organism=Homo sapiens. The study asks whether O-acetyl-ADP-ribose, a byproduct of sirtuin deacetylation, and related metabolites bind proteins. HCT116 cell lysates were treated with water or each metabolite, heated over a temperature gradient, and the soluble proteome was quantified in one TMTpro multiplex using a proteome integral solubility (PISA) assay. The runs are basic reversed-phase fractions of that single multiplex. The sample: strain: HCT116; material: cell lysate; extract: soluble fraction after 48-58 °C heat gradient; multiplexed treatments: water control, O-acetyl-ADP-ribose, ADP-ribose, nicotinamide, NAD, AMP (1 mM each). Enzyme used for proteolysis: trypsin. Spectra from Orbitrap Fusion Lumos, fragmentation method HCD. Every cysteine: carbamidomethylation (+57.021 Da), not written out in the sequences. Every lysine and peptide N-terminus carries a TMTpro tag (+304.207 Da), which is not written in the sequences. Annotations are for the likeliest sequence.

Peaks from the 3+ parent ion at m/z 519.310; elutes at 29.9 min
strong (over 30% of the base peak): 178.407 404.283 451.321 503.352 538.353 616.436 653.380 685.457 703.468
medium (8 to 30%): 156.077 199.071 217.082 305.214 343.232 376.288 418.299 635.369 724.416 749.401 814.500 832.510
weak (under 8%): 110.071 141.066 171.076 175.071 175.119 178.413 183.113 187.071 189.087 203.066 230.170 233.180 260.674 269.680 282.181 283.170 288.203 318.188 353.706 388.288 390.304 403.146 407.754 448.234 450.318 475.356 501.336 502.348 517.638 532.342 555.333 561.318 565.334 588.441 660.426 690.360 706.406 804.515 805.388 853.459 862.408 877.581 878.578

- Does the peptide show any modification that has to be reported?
  No modifications to list.

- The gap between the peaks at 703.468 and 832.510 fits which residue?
  Delta = 129.042; match: glutamate (E) (residue mass 129.043).

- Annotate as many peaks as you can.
  451.321 = y1 +K, 538.353 = y2 +S, 269.680 = y2^2, 653.380 = y3 +D, 724.416 = y4 +A, 853.459 = y5 +E, 404.283 = b1 +V, 503.352 = b2 +V, 616.436 = b3 +L, 703.468 = b4 +S, 832.510 = b5 +E, 260.674 = y2-H2O^2, 635.369 = y3-H2O, 318.188 = y3-H2O^2, 706.406 = y4-H2O, 353.706 = y4-H2O^2, 685.457 = b4-H2O, 814.500 = b5-H2O, 376.288 = a1, 475.356 = a2, 588.441 = a3, 804.515 = a5, 175.071 = internal DS-CO, 187.071 = internal AD, 189.087 = internal SE-CO, 199.071 = internal SE-H2O, 203.066 = internal DS, 217.082 = internal SE, 403.146 = internal SEAD, 305.214 = whole tag

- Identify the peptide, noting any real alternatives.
  VVLSEADSK, 99%

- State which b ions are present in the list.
  b1, b2, b3, b4 and b5.

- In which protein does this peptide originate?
  ATP-dependent clpX-like chaperone, mitochondrial (CLPX, O76031), residues 135 to 143.

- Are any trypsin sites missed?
  Zero missed sites.